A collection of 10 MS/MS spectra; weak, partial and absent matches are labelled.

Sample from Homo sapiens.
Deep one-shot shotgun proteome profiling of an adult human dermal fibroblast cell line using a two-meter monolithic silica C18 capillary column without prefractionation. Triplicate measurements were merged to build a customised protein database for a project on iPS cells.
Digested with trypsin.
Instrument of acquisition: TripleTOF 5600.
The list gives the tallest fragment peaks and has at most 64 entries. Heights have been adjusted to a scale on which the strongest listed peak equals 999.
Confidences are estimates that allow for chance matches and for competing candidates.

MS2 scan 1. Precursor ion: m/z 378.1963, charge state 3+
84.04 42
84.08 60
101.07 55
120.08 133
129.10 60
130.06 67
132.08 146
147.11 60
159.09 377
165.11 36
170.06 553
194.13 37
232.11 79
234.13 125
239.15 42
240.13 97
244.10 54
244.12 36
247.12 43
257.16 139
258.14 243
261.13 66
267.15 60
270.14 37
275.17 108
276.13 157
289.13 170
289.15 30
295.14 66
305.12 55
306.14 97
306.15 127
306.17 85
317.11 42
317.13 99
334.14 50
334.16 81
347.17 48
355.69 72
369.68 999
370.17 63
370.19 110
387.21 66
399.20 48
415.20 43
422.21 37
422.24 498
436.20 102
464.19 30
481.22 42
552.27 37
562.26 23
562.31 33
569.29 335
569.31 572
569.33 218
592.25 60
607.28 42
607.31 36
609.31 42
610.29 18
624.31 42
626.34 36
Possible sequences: none found

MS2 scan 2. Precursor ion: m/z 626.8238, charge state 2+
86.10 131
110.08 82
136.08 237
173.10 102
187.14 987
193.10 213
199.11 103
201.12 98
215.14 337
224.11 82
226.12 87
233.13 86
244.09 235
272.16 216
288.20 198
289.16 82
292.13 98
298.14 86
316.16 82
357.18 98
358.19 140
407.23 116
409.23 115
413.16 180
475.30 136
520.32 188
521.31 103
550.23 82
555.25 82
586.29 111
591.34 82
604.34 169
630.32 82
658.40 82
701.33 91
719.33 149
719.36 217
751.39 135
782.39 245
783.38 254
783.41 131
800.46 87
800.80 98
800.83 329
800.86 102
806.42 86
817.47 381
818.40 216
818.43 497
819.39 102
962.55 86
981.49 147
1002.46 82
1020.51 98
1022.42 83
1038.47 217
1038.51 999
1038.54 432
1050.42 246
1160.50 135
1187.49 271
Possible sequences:
1. TLGYVDEAGTVK - weak
What each peak is:
- y7, 719.36
- y8, 818.43
- y9, 981.49
- y10, 1038.51
- b2, 215.14
- b3, 272.16
- y10-H2O, 1020.51
- a2, 187.14
- imm. L/I, 86.10
- imm. Y, 136.08

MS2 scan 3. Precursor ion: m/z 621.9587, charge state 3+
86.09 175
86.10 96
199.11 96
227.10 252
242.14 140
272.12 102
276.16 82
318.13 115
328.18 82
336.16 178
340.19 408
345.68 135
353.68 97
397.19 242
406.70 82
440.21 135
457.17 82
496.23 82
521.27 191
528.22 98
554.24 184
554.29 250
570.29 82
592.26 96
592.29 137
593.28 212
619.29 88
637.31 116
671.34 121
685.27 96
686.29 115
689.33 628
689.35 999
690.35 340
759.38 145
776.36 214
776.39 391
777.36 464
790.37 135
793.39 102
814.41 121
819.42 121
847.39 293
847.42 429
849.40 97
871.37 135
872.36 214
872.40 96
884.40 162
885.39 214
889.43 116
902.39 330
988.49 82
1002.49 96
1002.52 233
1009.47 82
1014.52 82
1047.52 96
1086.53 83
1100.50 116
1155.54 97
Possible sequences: unidentified

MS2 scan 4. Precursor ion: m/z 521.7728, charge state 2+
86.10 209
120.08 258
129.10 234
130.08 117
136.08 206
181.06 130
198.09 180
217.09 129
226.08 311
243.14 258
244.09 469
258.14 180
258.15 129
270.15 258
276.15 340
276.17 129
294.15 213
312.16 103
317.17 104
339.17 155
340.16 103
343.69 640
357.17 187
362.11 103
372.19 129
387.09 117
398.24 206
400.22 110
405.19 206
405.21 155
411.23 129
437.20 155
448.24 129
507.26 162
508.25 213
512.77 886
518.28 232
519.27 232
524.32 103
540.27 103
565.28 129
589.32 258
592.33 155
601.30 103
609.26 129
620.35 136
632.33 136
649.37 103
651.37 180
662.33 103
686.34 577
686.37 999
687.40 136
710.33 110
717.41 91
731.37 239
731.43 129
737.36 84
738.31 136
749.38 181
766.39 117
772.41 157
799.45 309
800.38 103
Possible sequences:
1. QDLPALEEK - very weak
What each peak is:
- y2, 276.15
- y3, 405.19
- y4, 518.28
- y5, 589.32
- y6, 686.37
- y6++, 343.69
- y7, 799.45
- y7++, 400.22
- b2, 244.09
- b3, 357.17
- y1-H2O, 129.10
- b2-H2O, 226.08
- b3-H2O, 339.17
- b3-NH3, 340.16
- b4-NH3, 437.20
- b5-H2O, 507.26
- b5-NH3, 508.25
- b6-H2O, 620.35
- b7-H2O, 749.38
- p-H2O++, 512.77
- int. PALEE, 540.27
- imm. L/I, 86.10

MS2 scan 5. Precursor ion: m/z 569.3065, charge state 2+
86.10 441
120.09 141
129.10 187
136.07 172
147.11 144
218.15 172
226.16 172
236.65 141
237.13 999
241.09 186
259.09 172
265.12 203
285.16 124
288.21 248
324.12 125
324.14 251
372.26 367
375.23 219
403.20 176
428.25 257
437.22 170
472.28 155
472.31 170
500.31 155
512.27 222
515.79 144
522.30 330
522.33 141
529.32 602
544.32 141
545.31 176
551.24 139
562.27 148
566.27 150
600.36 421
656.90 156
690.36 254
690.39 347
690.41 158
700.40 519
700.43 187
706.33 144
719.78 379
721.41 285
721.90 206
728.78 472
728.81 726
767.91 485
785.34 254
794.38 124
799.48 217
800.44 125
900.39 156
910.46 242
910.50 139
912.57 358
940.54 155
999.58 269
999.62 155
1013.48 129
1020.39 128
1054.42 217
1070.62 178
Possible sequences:
1. LNGYPFLDAK - weak
What each peak is:
- y1, 147.11
- y2, 218.15
- y6, 690.39
- y8, 910.46
- b3, 285.16
- y1-H2O, 129.10
- y4-H2O, 428.25
- imm. L/I, 86.10
- imm. Y, 136.07

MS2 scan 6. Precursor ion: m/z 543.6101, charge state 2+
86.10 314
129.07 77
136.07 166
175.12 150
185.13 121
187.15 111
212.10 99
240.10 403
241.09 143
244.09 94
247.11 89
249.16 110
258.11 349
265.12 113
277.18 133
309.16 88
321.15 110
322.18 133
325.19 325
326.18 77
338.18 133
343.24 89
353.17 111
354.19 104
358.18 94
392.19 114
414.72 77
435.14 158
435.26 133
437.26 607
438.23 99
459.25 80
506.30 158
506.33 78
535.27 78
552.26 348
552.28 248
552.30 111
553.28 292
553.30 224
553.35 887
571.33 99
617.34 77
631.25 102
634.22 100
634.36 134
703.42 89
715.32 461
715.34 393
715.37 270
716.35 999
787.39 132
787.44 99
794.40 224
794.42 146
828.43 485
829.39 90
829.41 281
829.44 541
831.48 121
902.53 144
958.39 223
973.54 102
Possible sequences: unassigned

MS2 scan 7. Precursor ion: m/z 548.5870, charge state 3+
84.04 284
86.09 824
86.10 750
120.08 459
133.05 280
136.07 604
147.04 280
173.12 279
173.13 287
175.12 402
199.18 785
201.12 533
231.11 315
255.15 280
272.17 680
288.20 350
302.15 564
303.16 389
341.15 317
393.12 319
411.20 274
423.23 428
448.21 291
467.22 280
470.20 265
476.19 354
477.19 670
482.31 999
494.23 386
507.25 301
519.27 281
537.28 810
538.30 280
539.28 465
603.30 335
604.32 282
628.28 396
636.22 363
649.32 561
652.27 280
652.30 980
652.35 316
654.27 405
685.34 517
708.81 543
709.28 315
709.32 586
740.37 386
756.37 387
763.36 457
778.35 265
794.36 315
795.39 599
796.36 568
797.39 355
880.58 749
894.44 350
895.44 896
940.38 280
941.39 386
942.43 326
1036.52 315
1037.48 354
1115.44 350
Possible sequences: unidentified

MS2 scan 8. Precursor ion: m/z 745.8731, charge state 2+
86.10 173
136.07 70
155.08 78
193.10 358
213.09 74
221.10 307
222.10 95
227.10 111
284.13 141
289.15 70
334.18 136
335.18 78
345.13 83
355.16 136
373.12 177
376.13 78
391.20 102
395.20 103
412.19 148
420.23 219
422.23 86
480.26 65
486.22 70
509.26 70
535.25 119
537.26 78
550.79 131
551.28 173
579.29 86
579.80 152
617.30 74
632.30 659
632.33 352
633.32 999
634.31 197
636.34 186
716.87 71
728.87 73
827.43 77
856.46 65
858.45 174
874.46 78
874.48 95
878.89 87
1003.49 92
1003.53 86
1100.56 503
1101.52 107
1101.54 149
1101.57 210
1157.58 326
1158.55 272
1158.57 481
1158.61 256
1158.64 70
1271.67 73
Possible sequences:
1. FSRPESEQARQR - very weak
2. GYLGPEQLPDC[Carbamidomethyl]LK selected as M+1 - very weak
The evidence is split between these peptides.
What each peak is, assuming the first:
- y7, 874.46
- y8, 1003.49
- y9, 1100.56
- b3, 391.20
- b5, 617.30

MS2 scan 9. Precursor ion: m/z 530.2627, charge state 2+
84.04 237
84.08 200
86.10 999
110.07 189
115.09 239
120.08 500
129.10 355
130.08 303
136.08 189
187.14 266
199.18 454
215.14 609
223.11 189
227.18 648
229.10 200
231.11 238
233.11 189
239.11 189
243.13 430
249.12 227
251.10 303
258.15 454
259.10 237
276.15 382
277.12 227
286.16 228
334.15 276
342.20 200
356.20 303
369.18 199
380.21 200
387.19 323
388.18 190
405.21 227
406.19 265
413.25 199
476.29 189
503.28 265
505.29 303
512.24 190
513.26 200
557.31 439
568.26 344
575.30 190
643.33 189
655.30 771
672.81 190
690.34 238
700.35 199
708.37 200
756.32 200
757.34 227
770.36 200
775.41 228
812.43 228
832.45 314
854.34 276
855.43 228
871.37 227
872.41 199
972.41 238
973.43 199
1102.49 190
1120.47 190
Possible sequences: no peptide assigned

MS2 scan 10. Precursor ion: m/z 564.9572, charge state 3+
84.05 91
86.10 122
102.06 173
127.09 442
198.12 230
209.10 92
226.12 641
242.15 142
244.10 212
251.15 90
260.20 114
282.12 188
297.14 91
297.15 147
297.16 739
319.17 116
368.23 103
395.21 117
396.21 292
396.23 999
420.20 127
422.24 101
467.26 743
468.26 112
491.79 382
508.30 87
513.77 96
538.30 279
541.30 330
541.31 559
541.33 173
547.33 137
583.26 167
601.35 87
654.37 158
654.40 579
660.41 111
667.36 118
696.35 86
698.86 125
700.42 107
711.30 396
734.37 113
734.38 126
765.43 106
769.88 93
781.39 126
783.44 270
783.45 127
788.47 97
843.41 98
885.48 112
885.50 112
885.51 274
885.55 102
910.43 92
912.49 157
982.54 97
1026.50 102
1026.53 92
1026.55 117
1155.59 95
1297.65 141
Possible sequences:
1. AHSTGEQPPQLSLATR - strong
What each peak is:
- y5, 547.33
- y6, 660.41
- y7, 788.47
- y8, 885.51
- y9++, 491.79
- b2, 209.10
- b6, 583.26
- b7, 711.30
- y14-NH3++, 734.38
- imm. L/I, 86.10
- imm. E, 102.06